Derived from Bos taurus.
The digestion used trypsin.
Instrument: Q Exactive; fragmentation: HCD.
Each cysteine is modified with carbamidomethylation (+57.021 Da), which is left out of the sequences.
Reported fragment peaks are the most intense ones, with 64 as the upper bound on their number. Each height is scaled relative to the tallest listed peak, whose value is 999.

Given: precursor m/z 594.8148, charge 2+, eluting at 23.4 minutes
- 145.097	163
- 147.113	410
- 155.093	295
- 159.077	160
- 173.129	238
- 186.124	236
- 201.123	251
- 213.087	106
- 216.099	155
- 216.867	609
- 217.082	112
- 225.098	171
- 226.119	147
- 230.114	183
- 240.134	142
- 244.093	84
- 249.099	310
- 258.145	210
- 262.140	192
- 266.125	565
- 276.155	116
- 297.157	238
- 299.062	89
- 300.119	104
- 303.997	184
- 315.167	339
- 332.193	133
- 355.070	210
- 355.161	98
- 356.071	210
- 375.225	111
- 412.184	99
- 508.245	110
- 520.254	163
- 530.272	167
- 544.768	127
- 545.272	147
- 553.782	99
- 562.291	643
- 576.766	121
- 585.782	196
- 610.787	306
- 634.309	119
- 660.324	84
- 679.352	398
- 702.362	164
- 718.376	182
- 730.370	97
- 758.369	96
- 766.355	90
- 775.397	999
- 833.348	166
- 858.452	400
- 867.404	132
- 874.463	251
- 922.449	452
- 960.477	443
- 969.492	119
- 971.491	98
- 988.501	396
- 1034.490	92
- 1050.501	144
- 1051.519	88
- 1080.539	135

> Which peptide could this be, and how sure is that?
VTNVGSQQIDK
Confidence in the match: firm, 99%

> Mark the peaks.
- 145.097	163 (?)
- 147.113	410 (y1)
- 155.093	295 (?)
- 159.077	160 (?)
- 173.129	238 (a2)
- 186.124	236 (?)
- 201.123	251 (b2)
- 213.087	106 (?)
- 216.099	155 (?)
- 216.867	609 (?)
- 217.082	112 (?)
- 225.098	171 (?)
- 226.119	147 (?)
- 230.114	183 (?)
- 240.134	142 (?)
- 244.093	84 (?)
- 249.099	310 (?)
- 258.145	210 (?)
- 262.140	192 (y2)
- 266.125	565 (?)
- 276.155	116 (?)
- 297.157	238 (b3-H2O)
- 299.062	89 (?)
- 300.119	104 (?)
- 303.997	184 (?)
- 315.167	339 (b3)
- 332.193	133 (?)
- 355.070	210 (?)
- 355.161	98 (?)
- 356.071	210 (?)
- 375.225	111 (y3)
- 412.184	99 (?)
- 508.245	110 (?)
- 520.254	163 (?)
- 530.272	167 (?)
- 544.768	127 (?)
- 545.272	147 (?)
- 553.782	99 (?)
- 562.291	643 (?)
- 576.766	121 (?)
- 585.782	196 (?)
- 610.787	306 (?)
- 634.309	119 (?)
- 660.324	84 (?)
- 679.352	398 (?)
- 702.362	164 (?)
- 718.376	182 (y6)
- 730.370	97 (?)
- 758.369	96 (y7-NH3)
- 766.355	90 (?)
- 775.397	999 (y7)
- 833.348	166 (?)
- 858.452	400 (?)
- 867.404	132 (?)
- 874.463	251 (y8)
- 922.449	452 (?)
- 960.477	443 (?)
- 969.492	119 (?)
- 971.491	98 (?)
- 988.501	396 (y9)
- 1034.490	92 (?)
- 1050.501	144 (?)
- 1051.519	88 (?)
- 1080.539	135 (?)